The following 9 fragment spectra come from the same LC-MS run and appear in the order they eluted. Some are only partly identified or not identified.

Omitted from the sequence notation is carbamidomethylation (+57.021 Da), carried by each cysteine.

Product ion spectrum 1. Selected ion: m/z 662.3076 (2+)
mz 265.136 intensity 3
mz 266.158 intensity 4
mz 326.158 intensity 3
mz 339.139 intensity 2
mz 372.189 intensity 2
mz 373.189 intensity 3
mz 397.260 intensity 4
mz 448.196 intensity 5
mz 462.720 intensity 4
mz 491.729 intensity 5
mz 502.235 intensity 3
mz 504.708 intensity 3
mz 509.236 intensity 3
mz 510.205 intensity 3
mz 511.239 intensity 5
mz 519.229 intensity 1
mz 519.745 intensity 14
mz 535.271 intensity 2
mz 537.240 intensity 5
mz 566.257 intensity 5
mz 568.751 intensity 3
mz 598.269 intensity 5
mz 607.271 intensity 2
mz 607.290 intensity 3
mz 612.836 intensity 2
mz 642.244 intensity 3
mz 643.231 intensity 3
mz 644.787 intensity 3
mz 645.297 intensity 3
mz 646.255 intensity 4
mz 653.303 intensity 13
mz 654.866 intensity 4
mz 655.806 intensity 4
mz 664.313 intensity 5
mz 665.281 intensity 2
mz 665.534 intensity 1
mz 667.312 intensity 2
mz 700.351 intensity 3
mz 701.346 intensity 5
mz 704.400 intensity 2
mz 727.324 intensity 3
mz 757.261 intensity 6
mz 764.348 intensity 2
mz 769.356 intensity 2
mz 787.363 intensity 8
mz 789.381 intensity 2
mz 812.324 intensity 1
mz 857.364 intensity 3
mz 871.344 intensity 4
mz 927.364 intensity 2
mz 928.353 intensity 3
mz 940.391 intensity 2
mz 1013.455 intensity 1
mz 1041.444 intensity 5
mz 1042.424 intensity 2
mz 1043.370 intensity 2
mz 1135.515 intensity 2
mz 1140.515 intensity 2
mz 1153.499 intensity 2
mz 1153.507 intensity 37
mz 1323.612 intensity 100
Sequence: GLN[Deamidated]GGHSGMDIHK
Probability correct: 0.99
Modifications: deamidation on N3
Chemical formula: C54H86N18O19S
Share of listed intensity explained: 60%
Residues the ladder does not order: G1-L2, G8-M9, I11-K13
Interpreted peaks: 339.139 = int. GGHS | 397.260 = y3 | 462.720 = y8²⁺ | 511.239 = y10-NH3²⁺ | 519.229 = b6-H2O | 519.745 = y10²⁺ | 537.240 = b6 | 568.751 = y11-NH3²⁺ | 653.303 = precursor-H2O²⁺ | 700.351 = y6 | 769.356 = y7-H2O | 787.363 = y7 | 812.324 = b9 | 927.364 = b10 | 1135.515 = y11-H2O | 1153.507 = y11 | 1323.612 = precursor

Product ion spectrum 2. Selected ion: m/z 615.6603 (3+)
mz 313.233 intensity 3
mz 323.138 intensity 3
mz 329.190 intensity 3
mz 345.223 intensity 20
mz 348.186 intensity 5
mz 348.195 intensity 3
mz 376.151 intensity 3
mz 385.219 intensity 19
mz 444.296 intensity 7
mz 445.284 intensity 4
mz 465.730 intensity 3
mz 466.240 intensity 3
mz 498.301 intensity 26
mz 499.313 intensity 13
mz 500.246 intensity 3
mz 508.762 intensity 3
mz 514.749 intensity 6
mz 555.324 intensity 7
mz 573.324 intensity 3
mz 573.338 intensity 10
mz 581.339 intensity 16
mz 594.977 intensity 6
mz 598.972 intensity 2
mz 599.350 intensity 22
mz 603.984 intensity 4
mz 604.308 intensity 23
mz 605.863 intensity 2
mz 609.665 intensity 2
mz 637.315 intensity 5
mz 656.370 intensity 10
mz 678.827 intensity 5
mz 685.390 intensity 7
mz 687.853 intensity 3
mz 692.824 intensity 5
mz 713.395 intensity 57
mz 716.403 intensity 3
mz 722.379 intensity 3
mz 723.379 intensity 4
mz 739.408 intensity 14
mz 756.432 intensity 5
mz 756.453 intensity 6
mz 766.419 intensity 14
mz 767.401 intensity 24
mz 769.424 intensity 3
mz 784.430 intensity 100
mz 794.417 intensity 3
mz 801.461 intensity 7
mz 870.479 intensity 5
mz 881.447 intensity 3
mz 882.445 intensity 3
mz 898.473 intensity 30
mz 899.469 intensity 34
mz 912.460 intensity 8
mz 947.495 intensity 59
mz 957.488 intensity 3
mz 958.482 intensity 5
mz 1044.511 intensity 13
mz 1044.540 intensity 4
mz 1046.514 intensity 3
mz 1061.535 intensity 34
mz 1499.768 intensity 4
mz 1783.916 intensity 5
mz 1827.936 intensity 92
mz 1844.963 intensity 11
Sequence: RLDITNANYQT[Dehydrated]EVLGR
Probability correct: 0.80
Could also be: RLDITNANYQTE[Dehydrated]VLGR [0.05]
These differ only in where the modification sits.
Interpreted peaks (top candidate): 345.223 = y3 | 348.195 = b6-H2O²⁺ | 385.219 = b3 | 444.296 = y4 | 498.301 = b4 | 555.324 = y5-H2O | 573.338 = y5 | 581.339 = b5-H2O | 599.350 = b5 | 656.370 = y6 | 692.824 = b12-NH3²⁺ | 713.395 = b6 | 756.432 = a7 | 766.419 = b7-H2O | 767.401 = b7-NH3 | 784.430 = b7 | 870.479 = a8 | 881.447 = b8-NH3 | 882.445 = b8-NH3 M+1 | 898.473 = b8 | 899.469 = b8 M+1 | 947.495 = y8 | 1044.511 = b9-NH3 | 1061.535 = b9 | 1844.963 = precursor

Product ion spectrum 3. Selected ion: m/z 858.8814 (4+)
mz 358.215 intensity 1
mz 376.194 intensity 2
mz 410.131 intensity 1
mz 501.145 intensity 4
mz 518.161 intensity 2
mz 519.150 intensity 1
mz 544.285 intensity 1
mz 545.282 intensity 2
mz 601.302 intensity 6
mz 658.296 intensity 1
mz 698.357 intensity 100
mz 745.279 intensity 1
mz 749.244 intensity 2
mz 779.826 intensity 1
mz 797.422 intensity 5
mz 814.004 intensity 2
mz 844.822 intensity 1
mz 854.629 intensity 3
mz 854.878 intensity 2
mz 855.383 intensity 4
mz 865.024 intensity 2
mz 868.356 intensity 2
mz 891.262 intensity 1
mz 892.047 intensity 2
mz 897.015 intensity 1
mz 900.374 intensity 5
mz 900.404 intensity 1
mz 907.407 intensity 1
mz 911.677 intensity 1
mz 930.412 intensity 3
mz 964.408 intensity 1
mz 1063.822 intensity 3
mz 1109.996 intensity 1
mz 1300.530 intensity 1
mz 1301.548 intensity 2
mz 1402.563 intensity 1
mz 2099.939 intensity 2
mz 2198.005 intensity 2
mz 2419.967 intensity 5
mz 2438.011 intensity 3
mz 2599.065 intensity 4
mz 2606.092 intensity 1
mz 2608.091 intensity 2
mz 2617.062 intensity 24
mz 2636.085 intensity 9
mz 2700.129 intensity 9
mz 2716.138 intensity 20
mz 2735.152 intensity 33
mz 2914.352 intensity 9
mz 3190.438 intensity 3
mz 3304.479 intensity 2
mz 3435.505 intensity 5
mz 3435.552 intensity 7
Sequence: EN[Deamidated]GGCPFLDADKDGVLDKDDDCPTVPGPASNR
Probability correct: 0.55
Could also be: something unlisted [0.45]
Interpreted peaks: 358.215 = int. PFL | 376.194 = y3 | 501.145 = b5-H2O | 519.150 = b5 | 544.285 = y5 | 601.302 = y6 | 698.357 = y7 | 779.826 = b15-H2O²⁺ | 797.422 = y8 | 854.629 = precursor-NH3⁴⁺ | 854.878 = precursor-NH3⁴⁺ M+1 | 1402.563 = b13-H2O | 2419.967 = b22-H2O | 2608.091 = a24 | 2636.085 = b24 | 2735.152 = b25 | 2914.352 = y27

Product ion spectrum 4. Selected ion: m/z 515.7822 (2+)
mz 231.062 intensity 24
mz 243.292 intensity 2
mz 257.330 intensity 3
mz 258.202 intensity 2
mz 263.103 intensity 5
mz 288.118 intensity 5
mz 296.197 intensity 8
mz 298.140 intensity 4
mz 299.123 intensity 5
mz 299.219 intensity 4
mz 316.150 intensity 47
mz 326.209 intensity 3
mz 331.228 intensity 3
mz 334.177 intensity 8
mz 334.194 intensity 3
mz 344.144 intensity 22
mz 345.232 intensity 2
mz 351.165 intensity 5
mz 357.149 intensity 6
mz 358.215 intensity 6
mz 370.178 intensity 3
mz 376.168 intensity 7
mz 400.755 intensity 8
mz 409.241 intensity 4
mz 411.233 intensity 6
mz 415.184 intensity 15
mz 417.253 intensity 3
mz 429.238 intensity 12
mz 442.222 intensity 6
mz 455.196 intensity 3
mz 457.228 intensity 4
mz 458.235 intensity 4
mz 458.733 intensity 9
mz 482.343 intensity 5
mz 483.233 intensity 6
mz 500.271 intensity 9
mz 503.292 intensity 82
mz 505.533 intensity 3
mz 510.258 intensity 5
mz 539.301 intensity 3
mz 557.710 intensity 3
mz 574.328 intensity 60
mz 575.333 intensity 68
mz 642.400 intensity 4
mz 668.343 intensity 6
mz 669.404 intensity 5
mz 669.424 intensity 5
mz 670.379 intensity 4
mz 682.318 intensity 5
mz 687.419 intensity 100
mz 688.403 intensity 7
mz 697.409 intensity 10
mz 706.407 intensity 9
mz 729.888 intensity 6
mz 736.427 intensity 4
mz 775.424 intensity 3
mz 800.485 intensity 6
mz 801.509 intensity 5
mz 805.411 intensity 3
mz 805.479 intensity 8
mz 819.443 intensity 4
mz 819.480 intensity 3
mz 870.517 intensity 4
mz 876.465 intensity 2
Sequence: N[Deamidated]DLLAGIASR
Probability correct: 0.40
Could also be: something unlisted [0.60]
Interpreted peaks: 231.062 = b2 | 316.150 = a3 | 344.144 = b3 | 400.755 = y8²⁺ | 429.238 = y4-NH3 | 457.228 = b4 | 503.292 = y5 | 510.258 = b5-H2O | 574.328 = y6 | 669.404 = y7-H2O | 670.379 = y7-NH3 | 687.419 = y7 | 800.485 = y8

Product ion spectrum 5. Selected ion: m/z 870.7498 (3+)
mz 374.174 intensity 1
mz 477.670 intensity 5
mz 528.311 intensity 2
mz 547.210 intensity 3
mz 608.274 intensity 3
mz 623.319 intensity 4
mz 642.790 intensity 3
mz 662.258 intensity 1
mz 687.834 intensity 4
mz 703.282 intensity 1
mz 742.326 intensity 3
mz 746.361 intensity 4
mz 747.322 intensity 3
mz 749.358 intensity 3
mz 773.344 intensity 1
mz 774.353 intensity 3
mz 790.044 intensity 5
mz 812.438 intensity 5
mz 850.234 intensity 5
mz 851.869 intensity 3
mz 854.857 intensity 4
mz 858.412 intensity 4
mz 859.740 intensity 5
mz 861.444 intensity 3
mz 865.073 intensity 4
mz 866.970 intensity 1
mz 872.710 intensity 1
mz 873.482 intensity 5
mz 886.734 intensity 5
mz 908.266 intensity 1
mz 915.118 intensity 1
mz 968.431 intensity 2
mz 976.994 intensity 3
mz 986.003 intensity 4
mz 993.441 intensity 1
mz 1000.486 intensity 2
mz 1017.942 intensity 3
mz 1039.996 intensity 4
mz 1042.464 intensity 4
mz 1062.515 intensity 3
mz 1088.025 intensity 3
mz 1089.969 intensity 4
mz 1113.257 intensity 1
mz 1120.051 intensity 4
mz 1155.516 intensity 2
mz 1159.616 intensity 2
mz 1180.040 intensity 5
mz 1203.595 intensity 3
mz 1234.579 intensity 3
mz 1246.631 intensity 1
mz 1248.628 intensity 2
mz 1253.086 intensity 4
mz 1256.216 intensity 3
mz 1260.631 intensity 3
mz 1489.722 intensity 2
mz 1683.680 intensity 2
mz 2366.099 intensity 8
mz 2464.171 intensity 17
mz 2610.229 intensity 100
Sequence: FPEN[Deamidated]GNIYSVNEGNYVHFPQGVK
Probability correct: 0.70
Could also be: FPENGN[Deamidated]IYSVNEGNYVHFPQGVK [0.10]; something unlisted [0.20]
These differ only in where the modification sits.
Interpreted peaks (top candidate): 374.174 = b3 | 528.311 = y5 | 623.319 = y11²⁺ | 687.834 = y12²⁺ | 746.361 = y20³⁺ | 773.344 = b7 | 812.438 = y7 | 865.073 = precursor-NH3³⁺ | 968.431 = b17²⁺ | 2366.099 = y21 | 2610.229 = precursor

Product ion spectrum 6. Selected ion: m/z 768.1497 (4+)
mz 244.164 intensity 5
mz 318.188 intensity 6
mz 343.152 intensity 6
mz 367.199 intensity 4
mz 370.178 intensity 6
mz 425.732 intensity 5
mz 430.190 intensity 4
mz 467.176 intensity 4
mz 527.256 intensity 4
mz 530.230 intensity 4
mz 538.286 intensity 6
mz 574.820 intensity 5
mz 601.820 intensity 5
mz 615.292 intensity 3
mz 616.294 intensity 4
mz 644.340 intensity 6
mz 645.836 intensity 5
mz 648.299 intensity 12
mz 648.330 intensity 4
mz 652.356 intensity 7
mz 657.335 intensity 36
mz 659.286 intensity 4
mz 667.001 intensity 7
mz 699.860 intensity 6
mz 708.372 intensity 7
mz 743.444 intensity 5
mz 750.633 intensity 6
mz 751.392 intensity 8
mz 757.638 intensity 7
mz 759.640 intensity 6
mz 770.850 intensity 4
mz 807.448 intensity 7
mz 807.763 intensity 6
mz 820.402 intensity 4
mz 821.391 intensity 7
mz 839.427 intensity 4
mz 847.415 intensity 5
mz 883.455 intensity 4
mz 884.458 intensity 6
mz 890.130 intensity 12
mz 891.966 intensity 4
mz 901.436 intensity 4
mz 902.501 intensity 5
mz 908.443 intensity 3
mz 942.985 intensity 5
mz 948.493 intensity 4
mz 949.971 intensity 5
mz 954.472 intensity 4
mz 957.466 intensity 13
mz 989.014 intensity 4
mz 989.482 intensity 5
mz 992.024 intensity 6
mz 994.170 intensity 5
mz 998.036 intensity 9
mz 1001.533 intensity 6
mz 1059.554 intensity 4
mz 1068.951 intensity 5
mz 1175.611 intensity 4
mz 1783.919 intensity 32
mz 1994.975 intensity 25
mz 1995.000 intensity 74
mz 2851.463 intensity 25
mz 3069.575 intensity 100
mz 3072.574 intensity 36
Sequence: AFGKDEISVKPN[Deamidated]GVLDNLTLHYPNEAAR
Probability correct: 0.90
Modifications: deamidation on N12
Chemical formula: C136H213N37O44
Share of listed intensity explained: 50%
Residues the ladder does not order: A1-F2, G3-E6, I7-V9, P11-N12, G13-D16, N17-L20, P23-R28
Interpreted peaks: 527.256 = y9-NH3²⁺ | 538.286 = b10²⁺ | 644.340 = b12²⁺ | 648.299 = b6 | 657.335 = y6 | 699.860 = y12²⁺ | 708.372 = y19³⁺ | 820.402 = y7 | 883.455 = y16-NH3²⁺ | 884.458 = b17-H2O²⁺ | 891.966 = y16²⁺ | 957.466 = y8 | 989.014 = y18-H2O²⁺ | 989.482 = y18-NH3²⁺ | 992.024 = b19-NH3²⁺ | 1995.000 = y18 | 2851.463 = y26 | 3069.575 = precursor

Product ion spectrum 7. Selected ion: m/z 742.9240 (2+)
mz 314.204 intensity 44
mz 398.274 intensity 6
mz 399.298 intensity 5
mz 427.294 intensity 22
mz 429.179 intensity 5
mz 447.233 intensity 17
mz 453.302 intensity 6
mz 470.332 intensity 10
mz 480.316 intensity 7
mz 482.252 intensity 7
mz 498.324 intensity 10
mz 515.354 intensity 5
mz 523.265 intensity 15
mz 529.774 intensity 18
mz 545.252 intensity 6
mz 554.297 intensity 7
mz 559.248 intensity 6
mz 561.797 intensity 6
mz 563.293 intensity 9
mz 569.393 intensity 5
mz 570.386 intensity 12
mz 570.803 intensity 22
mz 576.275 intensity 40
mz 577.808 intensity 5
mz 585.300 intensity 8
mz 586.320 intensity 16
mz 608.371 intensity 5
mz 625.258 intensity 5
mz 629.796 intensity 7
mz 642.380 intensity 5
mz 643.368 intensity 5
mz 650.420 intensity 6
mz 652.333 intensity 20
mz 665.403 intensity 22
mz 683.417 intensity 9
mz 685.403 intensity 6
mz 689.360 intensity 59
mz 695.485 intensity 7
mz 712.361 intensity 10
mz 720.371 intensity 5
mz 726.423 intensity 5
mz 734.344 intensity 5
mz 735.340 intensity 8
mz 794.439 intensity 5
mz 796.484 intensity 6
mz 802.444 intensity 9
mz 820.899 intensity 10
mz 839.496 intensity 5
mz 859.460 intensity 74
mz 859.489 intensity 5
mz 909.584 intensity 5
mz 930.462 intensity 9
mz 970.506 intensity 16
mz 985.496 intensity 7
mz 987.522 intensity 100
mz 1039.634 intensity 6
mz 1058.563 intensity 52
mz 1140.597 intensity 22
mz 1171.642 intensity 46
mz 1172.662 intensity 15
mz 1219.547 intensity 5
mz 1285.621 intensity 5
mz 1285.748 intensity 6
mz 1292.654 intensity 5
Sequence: SIILAQGILESGAGR
Probability correct: 0.99
Modifications: none
Chemical formula: C64H113N19O21
Share of listed intensity explained: 66%
Termini: one end was not made by the enzyme
Residues the ladder does not order: S1-I3, S11-R15
Interpreted peaks: 314.204 = b3 | 399.298 = a4 | 427.294 = b4 | 447.233 = y5 | 470.332 = a5 | 480.316 = b5-H2O | 498.324 = b5 | 529.774 = y11²⁺ | 559.248 = y6-NH3 | 576.275 = y6 | 577.808 = y12-NH3²⁺ | 586.320 = y12²⁺ | 608.371 = b6-H2O | 665.403 = b7-H2O | 683.417 = b7 | 689.360 = y7 | 796.484 = b8 | 802.444 = y8 | 859.460 = y9 | 909.584 = b9 | 970.506 = y10-NH3 | 987.522 = y10 | 1058.563 = y11 | 1171.642 = y12

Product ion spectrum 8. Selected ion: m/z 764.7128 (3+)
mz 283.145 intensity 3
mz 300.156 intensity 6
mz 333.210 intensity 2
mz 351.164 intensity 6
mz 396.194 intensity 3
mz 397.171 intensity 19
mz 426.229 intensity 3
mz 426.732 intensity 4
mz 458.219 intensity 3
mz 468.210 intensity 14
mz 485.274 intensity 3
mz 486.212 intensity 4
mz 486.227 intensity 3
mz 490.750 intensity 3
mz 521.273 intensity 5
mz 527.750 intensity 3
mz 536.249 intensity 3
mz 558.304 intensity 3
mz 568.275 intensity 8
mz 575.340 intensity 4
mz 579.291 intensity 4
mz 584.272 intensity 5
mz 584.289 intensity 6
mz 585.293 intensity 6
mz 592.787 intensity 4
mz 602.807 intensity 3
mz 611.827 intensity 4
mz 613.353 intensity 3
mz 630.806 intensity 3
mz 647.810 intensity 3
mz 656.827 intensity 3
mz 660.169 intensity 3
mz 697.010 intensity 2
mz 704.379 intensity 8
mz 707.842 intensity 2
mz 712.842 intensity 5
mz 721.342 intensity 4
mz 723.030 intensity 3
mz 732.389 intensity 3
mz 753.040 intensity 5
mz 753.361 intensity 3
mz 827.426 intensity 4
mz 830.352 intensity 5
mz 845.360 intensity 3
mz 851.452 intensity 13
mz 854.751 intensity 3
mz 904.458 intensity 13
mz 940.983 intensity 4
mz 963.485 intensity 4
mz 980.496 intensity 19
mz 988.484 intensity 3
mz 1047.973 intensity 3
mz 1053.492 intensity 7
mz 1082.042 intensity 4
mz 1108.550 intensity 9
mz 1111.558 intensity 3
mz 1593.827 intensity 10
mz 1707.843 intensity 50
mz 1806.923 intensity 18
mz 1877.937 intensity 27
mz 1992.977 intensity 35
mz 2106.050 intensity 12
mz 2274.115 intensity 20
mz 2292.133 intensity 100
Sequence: EGIDAVDEKNLQEFEELVSK
Probability correct: 0.99
Modifications: none
Chemical formula: C99H158N24O38
Share of listed intensity explained: 74%
Termini: one end was not made by the enzyme
Residues the ladder does not order: D7-E8, K9-N10, E16-L17, V18-K20
Interpreted peaks: 300.156 = b3 | 333.210 = y3 | 397.171 = b4-H2O | 426.229 = y7²⁺ | 468.210 = b5-H2O | 485.274 = int. EKNL | 486.227 = b5 | 490.750 = y8²⁺ | 536.249 = b10²⁺ | 558.304 = y5-NH3 | 575.340 = y5 | 584.272 = b11-NH3²⁺ | 585.293 = b6 | 592.787 = b11²⁺ | 602.807 = y10-NH3²⁺ | 647.810 = b12-H2O²⁺ | 656.827 = b12²⁺ | 704.379 = y6 | 712.842 = b13-NH3²⁺ | 721.342 = b13²⁺ | 732.389 = y12²⁺ | 851.452 = y7 | 963.485 = y8-NH3 | 980.496 = y8 | 988.484 = y17-NH3²⁺ | 1053.492 = b10-H2O | 1082.042 = y19²⁺ | 1108.550 = y9 | 1707.843 = y14 | 1806.923 = y15 | 1877.937 = y16 | 1992.977 = y17 | 2106.050 = y18 | 2292.133 = precursor

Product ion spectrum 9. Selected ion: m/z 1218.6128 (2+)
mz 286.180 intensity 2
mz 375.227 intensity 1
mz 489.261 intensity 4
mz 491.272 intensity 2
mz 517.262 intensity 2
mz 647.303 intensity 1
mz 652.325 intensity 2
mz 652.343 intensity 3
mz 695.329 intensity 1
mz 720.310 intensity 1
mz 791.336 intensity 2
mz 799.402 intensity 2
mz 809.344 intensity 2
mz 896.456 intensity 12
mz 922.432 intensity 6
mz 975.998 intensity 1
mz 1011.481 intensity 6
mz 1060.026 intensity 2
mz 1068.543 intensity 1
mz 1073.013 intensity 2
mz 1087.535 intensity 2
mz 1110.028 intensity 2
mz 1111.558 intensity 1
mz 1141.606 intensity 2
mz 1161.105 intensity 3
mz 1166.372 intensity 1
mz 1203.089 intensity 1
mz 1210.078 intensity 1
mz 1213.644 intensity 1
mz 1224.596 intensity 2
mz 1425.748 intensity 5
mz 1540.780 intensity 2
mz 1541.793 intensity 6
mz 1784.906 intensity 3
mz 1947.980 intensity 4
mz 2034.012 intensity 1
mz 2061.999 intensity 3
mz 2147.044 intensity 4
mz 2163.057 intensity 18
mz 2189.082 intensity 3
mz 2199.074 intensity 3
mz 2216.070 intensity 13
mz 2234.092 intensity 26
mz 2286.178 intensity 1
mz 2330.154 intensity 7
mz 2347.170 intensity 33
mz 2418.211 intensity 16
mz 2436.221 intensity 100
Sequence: TTVTNFGLAHVANVDPFYNTALA
Probability correct: 0.99
Modifications: none
Chemical formula: C111H166N28O34
Share of listed intensity explained: 79%
Termini: one end was not made by the enzyme
Residues the ladder does not order: T1-T4, F6-V11, N13-V14
Interpreted peaks: 286.180 = int. TAL | 375.227 = y4 | 489.261 = y5 | 517.262 = b5 | 647.303 = b6-NH3 | 652.325 = y6 | 799.402 = y7 | 896.456 = y8 | 1011.481 = y9 | 1073.013 = b20-H2O²⁺ | 1141.606 = b11 | 1224.596 = y11 | 1425.748 = b14 | 1540.780 = b15 | 1784.906 = b17 | 1947.980 = b18 | 2034.012 = y19 | 2061.999 = b19 | 2163.057 = b20 | 2216.070 = b21-H2O | 2234.092 = b21 | 2330.154 = b22-NH3 | 2347.170 = b22 | 2436.221 = precursor

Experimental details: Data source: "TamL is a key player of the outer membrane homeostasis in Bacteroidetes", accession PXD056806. The origin of the sample is Flavobacterium johnsoniae. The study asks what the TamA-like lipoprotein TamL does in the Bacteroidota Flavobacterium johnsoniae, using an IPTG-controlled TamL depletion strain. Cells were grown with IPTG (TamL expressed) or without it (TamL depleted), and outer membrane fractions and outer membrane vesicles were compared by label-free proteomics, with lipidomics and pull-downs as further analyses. Experimental condition: medium: CYE medium. Digestion: trypsin. The spectra were recorded on timsTOF Pro.